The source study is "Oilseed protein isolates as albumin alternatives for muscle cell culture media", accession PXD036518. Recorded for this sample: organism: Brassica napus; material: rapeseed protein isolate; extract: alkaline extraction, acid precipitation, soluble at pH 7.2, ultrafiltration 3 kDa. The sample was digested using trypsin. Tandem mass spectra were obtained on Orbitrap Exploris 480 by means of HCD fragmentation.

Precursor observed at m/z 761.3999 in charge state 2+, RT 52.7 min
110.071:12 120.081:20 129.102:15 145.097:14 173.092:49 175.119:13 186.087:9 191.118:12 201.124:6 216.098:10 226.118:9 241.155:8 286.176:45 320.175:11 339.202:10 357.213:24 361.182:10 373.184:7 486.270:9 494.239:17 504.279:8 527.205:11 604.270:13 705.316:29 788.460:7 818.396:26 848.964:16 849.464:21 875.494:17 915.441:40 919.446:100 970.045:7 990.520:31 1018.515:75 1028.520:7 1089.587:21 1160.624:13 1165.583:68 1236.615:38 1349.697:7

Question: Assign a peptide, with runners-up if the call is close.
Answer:
* TALAFVTLTNEGER: secure, 99%

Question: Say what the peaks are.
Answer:
120.081  immonium F
145.097  a2
173.092  b2
175.119  y1
201.124  VT internal
286.176  b3
339.202  b4-18
357.213  b4
361.182  y3
486.270  b5-18
504.279  b5
604.270  y5
705.316  y6
818.396  y7
919.446  y8
1018.515  y9
1165.583  y10
1236.615  y11
1349.697  y12
Likely also present: GASFAVDSASILGTAR (2+), giving b3 216.098, y8 788.460, y9 875.494, y10 990.520, y11 1089.587, y12 1160.624